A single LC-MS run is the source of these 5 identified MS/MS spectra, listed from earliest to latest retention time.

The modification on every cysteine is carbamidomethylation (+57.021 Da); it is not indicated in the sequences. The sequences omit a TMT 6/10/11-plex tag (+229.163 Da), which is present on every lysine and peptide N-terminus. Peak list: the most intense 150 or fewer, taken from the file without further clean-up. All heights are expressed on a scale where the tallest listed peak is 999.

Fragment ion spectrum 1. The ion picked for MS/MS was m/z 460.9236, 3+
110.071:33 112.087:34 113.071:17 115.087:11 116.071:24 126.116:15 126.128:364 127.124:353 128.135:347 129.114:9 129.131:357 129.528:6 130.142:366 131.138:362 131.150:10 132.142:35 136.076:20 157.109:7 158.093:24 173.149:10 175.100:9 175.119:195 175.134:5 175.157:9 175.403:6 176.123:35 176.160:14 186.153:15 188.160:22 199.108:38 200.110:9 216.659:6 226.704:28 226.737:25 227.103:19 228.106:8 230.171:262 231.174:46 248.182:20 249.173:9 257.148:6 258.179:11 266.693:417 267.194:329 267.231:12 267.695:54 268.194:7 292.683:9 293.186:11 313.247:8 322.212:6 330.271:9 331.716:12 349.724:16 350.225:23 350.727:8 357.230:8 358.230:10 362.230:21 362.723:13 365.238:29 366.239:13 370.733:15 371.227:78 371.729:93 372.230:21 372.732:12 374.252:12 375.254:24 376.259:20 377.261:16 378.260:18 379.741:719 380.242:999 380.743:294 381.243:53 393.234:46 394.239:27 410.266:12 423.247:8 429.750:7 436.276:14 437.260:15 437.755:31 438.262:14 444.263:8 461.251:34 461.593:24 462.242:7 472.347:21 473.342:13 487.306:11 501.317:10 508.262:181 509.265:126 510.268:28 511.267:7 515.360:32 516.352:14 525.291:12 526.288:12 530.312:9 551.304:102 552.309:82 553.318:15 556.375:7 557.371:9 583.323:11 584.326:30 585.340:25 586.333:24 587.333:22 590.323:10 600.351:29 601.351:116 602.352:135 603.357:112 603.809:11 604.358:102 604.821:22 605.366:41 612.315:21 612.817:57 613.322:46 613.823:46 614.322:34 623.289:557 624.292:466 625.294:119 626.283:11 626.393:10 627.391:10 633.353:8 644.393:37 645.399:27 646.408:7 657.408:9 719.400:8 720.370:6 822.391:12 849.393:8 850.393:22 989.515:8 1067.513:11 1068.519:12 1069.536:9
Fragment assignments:
175.119	y1
266.693	y2++
379.741	y4++
393.234	b1
508.262	b2
623.289	b3
849.393	b5
157.109	y1-H2O
158.093	y1-NH3
258.179	y2-NH3++
644.393	y3-NH3
322.212	y3-H2O++
370.733	y4-H2O++
371.227	y4-NH3++
365.238	a1
199.108	internal PE-CO
227.103	internal PE
487.306	internal EK
112.087	immonium R-NH3
129.114	immonium R
136.076	immonium Y
230.171	whole tag
126.116	tag reporter
126.128	tag reporter
127.124	tag reporter
128.135	tag reporter
129.131	tag reporter
130.142	tag reporter
131.138	tag reporter
131.150	tag reporter
132.142	tag reporter isotope
200.110	internal PE-CO isotope
231.174	whole tag isotope
366.239	a1 isotope
509.265	b2 isotope
510.268	b2 2nd isotope
511.267	b2 3rd isotope
624.292	b3 isotope
625.294	b3 2nd isotope
645.399	y3-NH3 isotope
646.408	y3-NH3 2nd isotope
Best hit: YDDPEKR, 0.90
Calculated mass: 1379.7451 Da; Intensity explained: 59%; Observed mass: 1379.749 Da; Stretches of unproven order: P4-E5

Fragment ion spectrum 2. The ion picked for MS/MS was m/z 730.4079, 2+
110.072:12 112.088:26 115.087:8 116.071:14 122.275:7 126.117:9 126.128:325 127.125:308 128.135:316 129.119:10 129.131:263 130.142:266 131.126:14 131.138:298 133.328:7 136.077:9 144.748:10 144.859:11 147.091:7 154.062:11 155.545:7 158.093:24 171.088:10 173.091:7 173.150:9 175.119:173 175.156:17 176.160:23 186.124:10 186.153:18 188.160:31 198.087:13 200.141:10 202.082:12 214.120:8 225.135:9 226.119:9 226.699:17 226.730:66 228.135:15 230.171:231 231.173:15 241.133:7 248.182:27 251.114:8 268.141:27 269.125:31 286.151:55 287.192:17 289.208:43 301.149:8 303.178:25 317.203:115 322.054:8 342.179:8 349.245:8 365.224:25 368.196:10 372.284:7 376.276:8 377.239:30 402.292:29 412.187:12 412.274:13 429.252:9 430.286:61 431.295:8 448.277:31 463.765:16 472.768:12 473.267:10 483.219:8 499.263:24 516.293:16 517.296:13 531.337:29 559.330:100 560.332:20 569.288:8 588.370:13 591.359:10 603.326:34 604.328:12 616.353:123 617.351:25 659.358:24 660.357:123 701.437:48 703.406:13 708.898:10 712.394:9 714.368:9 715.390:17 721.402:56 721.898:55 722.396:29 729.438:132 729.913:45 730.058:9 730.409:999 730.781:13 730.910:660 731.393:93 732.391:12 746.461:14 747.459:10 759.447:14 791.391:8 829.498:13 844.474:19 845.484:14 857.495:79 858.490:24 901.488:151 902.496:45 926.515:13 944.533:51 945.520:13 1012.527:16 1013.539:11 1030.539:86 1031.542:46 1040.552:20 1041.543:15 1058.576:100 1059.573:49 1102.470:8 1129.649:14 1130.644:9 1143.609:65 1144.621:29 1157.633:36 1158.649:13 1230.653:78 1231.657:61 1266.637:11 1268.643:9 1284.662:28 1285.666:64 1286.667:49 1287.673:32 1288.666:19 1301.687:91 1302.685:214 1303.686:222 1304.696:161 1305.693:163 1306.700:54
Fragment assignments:
175.119	y1
303.178	y2
516.293	y4
603.326	y5
844.474	y7
901.488	y8
1030.539	y9
1143.609	y10
317.203	b1
430.286	b2
559.330	b3
616.353	b4
857.495	b6
944.533	b7
1058.576	b8
1157.633	b9
1285.666	b10
158.093	y1-NH3
286.151	y2-NH3
499.263	y4-NH3
714.368	y6-NH3
1012.527	y9-H2O
412.274	b2-H2O
926.515	b7-H2O
1040.552	b8-H2O
1041.543	b8-NH3
1268.643	b10-NH3
289.208	a1
402.292	a2
531.337	a3
829.498	a6
1129.649	a9
721.402	prec-H2O++
730.409	prec++
186.124	internal NV-CO
200.141	internal VQ-CO
202.082	internal SN
214.120	internal NV
228.135	internal VQ
301.149	internal SNV
342.179	internal NVQ
112.088	immonium R-NH3
230.171	whole tag
126.117	tag reporter
126.128	tag reporter
127.125	tag reporter
128.135	tag reporter
129.131	tag reporter
130.142	tag reporter
131.138	tag reporter
231.173	whole tag isotope
431.295	b2 isotope
560.332	b3 isotope
604.328	y5 isotope
617.351	b4 isotope
721.898	prec-H2O++ isotope
722.396	prec-H2O++ 2nd isotope
730.910	prec++ isotope
845.484	y7 isotope
858.490	b6 isotope
902.496	y8 isotope
945.520	b7 isotope
1013.539	y9-H2O isotope
1031.542	y9 isotope
1059.573	b8 isotope
1130.644	a9 isotope
1144.621	y10 isotope
1158.649	b9 isotope
1286.667	b10 isotope
1287.673	b10 2nd isotope
1288.666	b10 3rd isotope
Best hit: SLEGLQSNVQR, 0.90
Calculated mass: 1458.7993 Da; Intensity explained: 71%; Observed mass: 1458.801 Da; Stretches of unproven order: L5-Q6

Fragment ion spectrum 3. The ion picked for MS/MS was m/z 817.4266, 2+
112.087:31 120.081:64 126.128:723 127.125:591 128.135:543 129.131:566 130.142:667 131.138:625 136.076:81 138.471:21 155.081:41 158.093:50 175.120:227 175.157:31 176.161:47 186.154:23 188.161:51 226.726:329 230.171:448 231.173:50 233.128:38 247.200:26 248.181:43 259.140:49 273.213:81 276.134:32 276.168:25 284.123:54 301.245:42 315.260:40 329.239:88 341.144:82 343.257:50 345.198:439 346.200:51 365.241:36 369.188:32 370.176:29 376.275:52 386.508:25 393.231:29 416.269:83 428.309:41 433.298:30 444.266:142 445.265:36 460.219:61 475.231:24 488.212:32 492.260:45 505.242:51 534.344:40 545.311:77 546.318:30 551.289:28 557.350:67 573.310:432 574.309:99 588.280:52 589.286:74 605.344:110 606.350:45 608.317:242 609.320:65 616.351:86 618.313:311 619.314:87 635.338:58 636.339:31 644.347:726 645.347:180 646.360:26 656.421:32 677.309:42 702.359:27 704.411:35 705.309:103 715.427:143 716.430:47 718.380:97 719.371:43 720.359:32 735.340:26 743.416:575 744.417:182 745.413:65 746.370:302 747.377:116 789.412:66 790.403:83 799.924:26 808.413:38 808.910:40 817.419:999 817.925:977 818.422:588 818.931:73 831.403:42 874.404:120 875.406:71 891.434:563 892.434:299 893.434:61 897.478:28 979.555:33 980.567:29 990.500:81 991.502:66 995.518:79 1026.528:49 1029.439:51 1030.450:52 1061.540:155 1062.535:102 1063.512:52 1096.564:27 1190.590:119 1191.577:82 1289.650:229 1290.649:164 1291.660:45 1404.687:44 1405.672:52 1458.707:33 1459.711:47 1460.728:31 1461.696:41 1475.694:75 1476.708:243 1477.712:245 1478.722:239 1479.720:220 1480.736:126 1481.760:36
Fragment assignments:
175.120	y1
276.168	y2
551.289	y4
608.317	y5
369.188	y6++
891.434	y8
990.500	y9
1061.540	y10
1190.590	y11
1289.650	y12
345.198	b1
444.266	b2
573.310	b3
644.347	b4
743.416	b5
1026.528	b8
158.093	y1-NH3
259.140	y2-NH3
874.404	y8-NH3
416.269	a2
545.311	a3
616.351	a4
715.427	a5
808.413	prec-H2O++
817.419	prec++
155.081	internal PG
276.134	internal FQ
284.123	internal PGE
341.144	internal PGEG
488.212	internal PGEGF
112.087	immonium R-NH3
120.081	immonium F
230.171	whole tag
126.128	tag reporter
127.125	tag reporter
128.135	tag reporter
129.131	tag reporter
130.142	tag reporter
131.138	tag reporter
231.173	whole tag isotope
346.200	b1 isotope
445.265	b2 isotope
546.318	a3 isotope
574.309	b3 isotope
609.320	y5 isotope
645.347	b4 isotope
646.360	b4 2nd isotope
716.430	a5 isotope
744.417	b5 isotope
745.413	b5 2nd isotope
808.910	prec-H2O++ isotope
817.925	prec++ isotope
818.422	prec++ 2nd isotope
818.931	prec++ 3rd isotope
875.406	y8-NH3 isotope
892.434	y8 isotope
893.434	y8 2nd isotope
991.502	y9 isotope
1062.535	y10 isotope
1191.577	y11 isotope
1290.649	y12 isotope
1291.660	y12 2nd isotope
Best hit: DVEAVPGEGFQTR, 0.99
Calculated mass: 1632.8310 Da; Intensity explained: 73%; Observed mass: 1632.839 Da; Stretches of unproven order: P6-G7, F10-Q11

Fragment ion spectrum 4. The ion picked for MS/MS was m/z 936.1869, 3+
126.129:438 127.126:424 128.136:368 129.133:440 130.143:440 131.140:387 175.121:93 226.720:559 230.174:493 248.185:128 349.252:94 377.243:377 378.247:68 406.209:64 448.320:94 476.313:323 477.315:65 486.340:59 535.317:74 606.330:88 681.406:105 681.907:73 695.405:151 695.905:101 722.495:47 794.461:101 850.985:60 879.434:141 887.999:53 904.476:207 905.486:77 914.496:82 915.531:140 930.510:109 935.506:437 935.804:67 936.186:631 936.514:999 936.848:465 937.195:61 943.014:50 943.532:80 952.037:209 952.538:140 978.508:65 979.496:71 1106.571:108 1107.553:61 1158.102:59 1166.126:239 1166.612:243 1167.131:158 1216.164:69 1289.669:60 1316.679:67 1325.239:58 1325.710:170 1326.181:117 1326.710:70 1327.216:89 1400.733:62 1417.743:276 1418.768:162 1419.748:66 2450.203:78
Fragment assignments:
175.121	y1
406.209	y4
606.330	y6
879.434	y9
978.508	y10
1106.571	y11
1417.743	y14
887.999	y15++
952.037	y16++
1166.126	y20++
377.243	b1
476.313	b2
904.476	b6
695.405	b8++
794.461	b10++
850.985	b11++
1316.679	b21++
1400.733	y14-NH3
943.014	y16-H2O++
943.532	y16-NH3++
349.252	a1
448.320	a2
930.510	prec-NH3+++
936.186	prec+++
914.496	internal PSEDQK
230.174	whole tag
126.129	tag reporter
127.126	tag reporter
128.136	tag reporter
129.133	tag reporter
130.143	tag reporter
131.140	tag reporter
378.247	b1 isotope
477.315	b2 isotope
695.905	b8++ isotope
905.486	b6 isotope
936.514	prec+++ isotope
936.848	prec+++ 2nd isotope
937.195	prec+++ 3rd isotope
952.538	y16++ isotope
979.496	y10 isotope
1166.612	y20++ isotope
1167.131	y20++ 2nd isotope
1418.768	y14 isotope
1419.748	y14 2nd isotope
Best hit: FVPSEDQKPTIQVGSETVSGSR, 0.99
Calculated mass: 2805.4914 Da; Intensity explained: 79%; Observed mass: 2805.539 Da; Stretches of unproven order: P3-D6, P9-T10, G14-E16, T17-V18, S19-S21

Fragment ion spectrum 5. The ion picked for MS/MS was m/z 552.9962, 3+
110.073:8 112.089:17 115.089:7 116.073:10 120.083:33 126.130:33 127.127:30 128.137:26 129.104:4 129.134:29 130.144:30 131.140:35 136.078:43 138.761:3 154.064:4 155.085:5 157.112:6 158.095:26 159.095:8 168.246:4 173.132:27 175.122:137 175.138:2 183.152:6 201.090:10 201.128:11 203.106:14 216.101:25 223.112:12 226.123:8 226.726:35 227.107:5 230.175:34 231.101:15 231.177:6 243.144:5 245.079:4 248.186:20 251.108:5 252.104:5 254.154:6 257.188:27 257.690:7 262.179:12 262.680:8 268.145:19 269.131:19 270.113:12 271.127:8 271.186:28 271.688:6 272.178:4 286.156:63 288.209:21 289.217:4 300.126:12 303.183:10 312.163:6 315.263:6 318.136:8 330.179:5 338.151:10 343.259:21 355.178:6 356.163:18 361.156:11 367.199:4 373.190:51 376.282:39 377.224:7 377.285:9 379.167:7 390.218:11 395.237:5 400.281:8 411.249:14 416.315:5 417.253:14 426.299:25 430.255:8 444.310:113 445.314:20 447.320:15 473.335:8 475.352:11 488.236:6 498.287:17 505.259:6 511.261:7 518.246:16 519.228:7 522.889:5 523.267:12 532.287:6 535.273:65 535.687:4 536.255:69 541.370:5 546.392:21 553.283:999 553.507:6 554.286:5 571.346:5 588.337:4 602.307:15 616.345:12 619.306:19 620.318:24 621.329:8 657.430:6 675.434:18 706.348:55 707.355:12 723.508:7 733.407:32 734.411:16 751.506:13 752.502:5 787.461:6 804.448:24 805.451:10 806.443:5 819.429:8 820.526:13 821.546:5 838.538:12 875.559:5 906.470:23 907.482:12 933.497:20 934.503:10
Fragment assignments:
175.122	y1
288.209	y2
417.253	y3
532.287	y4
619.306	y5
706.348	y6
819.429	y7
906.470	y8
343.259	b1
444.310	b2
541.370	b3
751.506	b5
838.538	b6
157.112	y1-H2O
158.095	y1-NH3
271.186	y2-NH3
426.299	b2-H2O
820.526	b6-H2O
315.263	a1
416.315	a2
723.508	a5
395.237	internal PPLS
112.089	immonium R-NH3
230.175	whole tag
126.130	tag reporter
127.127	tag reporter
128.137	tag reporter
129.134	tag reporter
130.144	tag reporter
131.140	tag reporter
231.177	whole tag isotope
289.217	y2 isotope
445.314	b2 isotope
707.355	y6 isotope
752.502	b5 isotope
907.482	y8 isotope
Best hit: LTPPLSISSDELR, 0.99
Calculated mass: 1655.9297 Da; Intensity explained: 27%; Observed mass: 1655.967 Da; Stretches of unproven order: P4-L5

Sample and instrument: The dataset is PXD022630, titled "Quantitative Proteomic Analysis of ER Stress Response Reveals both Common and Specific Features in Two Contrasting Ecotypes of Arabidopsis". The specimen is from Arabidopsis thaliana. The sample: material: whole seedlings. The sample was digested using trypsin. Instrument = Q Exactive; fragmentation = HCD.